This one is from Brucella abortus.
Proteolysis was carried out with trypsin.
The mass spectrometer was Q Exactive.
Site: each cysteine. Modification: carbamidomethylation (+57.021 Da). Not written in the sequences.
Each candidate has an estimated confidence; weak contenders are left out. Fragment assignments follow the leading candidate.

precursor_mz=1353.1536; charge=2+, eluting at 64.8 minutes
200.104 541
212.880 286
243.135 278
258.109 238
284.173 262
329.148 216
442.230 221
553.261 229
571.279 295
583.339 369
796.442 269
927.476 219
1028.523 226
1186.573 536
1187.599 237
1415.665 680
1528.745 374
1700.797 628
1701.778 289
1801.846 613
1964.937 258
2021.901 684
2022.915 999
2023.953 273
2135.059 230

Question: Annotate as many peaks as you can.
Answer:
- y2 +HK, 284.173
- y4 +WL, 583.339
- y6 +NV, 796.442
- y7 +M, 927.476
- y8 +T, 1028.523
- y12, 1415.665
- y13 +I, 1528.745
- y15 +GD, 1700.797
- y16 +T, 1801.846
- y17 +Y, 1964.937
- y18 +G, 2021.901
- y19 +L, 2135.059
- b2 +EL, 243.135
- b4 +AQ, 442.230
- b5 +E, 571.279
- b5-H2O, 553.261
- int. AQ, 200.104
- int. QE, 258.109
- y18 isotope, 2022.915

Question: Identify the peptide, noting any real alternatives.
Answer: ELAQELGYTGDINDSATMNVWLHK
Certainty: almost certain, 99%